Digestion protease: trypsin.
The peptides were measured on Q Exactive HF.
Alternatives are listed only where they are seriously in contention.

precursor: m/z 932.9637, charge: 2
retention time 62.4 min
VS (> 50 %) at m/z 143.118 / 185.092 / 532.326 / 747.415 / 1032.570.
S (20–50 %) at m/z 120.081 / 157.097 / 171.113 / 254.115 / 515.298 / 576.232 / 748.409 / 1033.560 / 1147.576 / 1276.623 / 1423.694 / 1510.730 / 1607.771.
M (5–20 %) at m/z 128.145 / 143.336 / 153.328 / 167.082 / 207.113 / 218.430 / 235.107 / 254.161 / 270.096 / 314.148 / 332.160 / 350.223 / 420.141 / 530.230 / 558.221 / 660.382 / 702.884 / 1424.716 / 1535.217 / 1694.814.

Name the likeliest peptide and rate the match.
AVSPSFEDVWSQPRLF
Confidence: near certain, 99%

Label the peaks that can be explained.
532.326: y4
747.415: y6
185.092: internal-SP
1032.570: y8
143.118: a2
1147.576: y9
157.097: internal-SP-CO
1510.730: y12
1276.623: y10
1423.694: y11
120.081: F immonium
171.113: b2
576.232: internal-PSFED
515.298: y4-NH3
1607.771: y13
660.382: y5
207.113: internal-SF-CO
167.082: internal-SP-H2O
314.148: internal-PSF-H2O
1694.814: y14
332.160: internal-PSF
235.107: internal-SF
254.161: internal-PR

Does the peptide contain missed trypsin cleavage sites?
1 missed, following R14.

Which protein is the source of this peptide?
Catalase (NFIA_003430, A1DJU9, Neosartorya fischeri), residues 470 to 485.